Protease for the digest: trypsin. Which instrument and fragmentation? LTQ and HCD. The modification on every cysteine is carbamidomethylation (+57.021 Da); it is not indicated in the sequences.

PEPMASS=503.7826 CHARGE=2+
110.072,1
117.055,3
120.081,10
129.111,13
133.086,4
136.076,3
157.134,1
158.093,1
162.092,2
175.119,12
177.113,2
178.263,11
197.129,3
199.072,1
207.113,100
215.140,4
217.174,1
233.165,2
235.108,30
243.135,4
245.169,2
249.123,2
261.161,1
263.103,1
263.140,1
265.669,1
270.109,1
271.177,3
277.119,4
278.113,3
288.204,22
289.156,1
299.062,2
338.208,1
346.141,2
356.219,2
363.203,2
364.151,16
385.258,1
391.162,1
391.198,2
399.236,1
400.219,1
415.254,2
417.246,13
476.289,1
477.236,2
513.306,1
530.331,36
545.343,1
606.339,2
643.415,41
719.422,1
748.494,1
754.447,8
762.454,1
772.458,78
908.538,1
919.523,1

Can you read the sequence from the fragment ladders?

Precursor neutral mass is 1005.551 Da (m/z 503.7826, charge state 2+).

The y ions, taken from the C-terminus, build up from water plus a proton (19.018):
y1 175.119: +156.101 = R
y2 288.204: +113.085 = L/I
y3 417.246: +129.042 = E
y4 530.331: +113.085 = L/I
y5 643.415: +113.084 = L/I
y6 772.458: +129.043 = E
y7 919.523: +147.065 = F
MH+ exceeds the last y ion by 87.03, corresponding to S

b ladder (N-terminus first), start = proton (1.007):
b2 235.108: +234.101 = maybe A + Y, or F + S, or H + P; order not shown
b3 364.151: +129.043 = E
b4 477.236: +113.085 = L/I

It matches SFEILEIR, which is 1005.549 Da by calculation. The steps do not tell L from I, so the letters chosen there are not shown by the ladders.

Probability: 99%
Peak labels:
- 175.12: y1
- 288.20: y2
- 417.25: y3
- 530.33: y4
- 265.67: y4^2
- 643.42: y5
- 772.46: y6
- 919.52: y7
- 235.11: b2
- 364.15: b3
- 477.24: b4
- 158.09: y1-NH3
- 271.18: y2-NH3
- 399.24: y3-H2O
- 400.22: y3-NH3
- 513.31: y4-NH3
- 754.45: y6-H2O
- 346.14: b3-H2O
- 207.11: a2
- 215.14: internal EI-CO
- 243.14: internal EI
- 249.12: internal FE-CO
- 277.12: internal FE
- 338.21: internal EIL-H2O
- 356.22: internal EIL
- 120.08: imm. F